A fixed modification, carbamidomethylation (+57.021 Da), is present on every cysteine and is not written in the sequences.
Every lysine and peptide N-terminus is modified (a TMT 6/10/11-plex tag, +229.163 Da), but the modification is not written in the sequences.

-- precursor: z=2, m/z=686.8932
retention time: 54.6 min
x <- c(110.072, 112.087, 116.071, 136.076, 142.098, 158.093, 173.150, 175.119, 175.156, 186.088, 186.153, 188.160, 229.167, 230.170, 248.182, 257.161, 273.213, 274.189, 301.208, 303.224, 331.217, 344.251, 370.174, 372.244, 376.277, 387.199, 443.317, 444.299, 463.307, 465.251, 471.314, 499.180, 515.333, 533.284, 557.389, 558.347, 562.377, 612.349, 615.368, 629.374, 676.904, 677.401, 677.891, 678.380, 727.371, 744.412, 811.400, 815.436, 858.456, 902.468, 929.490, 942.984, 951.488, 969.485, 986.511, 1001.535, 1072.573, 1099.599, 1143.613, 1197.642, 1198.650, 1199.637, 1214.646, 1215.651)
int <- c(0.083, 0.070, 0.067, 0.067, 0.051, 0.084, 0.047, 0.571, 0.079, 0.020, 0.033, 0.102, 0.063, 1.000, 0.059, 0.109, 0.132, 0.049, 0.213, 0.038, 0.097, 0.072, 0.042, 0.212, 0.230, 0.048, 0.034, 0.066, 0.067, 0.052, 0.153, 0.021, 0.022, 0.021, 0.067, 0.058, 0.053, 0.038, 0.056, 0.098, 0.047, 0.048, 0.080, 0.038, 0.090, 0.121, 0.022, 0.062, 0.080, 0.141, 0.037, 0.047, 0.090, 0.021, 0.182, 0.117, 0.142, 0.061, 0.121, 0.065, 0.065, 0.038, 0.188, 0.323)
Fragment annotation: 175.119: y1 +R | 274.189: y2 +V | 444.299: y4 +GL | 515.333: y5 +A | 629.374: y6 +N | 815.436: y8 +GE | 902.468: y9 +S | 1001.535: y10 +V | 1072.573: y11 +A | 301.208: b1 +A | 372.244: b2 +A | 471.314: b3 +V | 558.347: b4 +S | 615.368: b5 +G | 744.412: b6 +E | 858.456: b7 +N | 929.490: b8 +A | 986.511: b9 +G | 1099.599: b10 +L | 1198.650: b11 +V | 158.093: y1-NH3 | 257.161: y2-NH3 | 612.349: y6-NH3 | 969.485: b9-NH3 | 273.213: a1 | 344.251: a2 | 443.317: a3 | 677.891: precursor-H2O^2 | 678.380: precursor-NH3^2 | 186.088: internal NA | 112.087: R-NH3 immonium | 230.170: tag ion
Peptide call: AAVSGENAGLVR, almost certain, 99%
Chemical formula: C55[13C]4H102N17[15N]O19; Calculated monoisotopic mass: 1371.7673 Da; Precursor mass error: +3.3 ppm; Bonds covered: 11 of 11; Species: Felis catus; Measured neutral mass: 1371.772 Da; Residues the ladder does not order: none

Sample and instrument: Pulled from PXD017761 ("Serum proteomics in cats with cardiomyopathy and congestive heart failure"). Organism(s): Felis catus. Experimental condition: material: serum. Peptides were produced with trypsin as the protease. Instrument of acquisition: Q Exactive.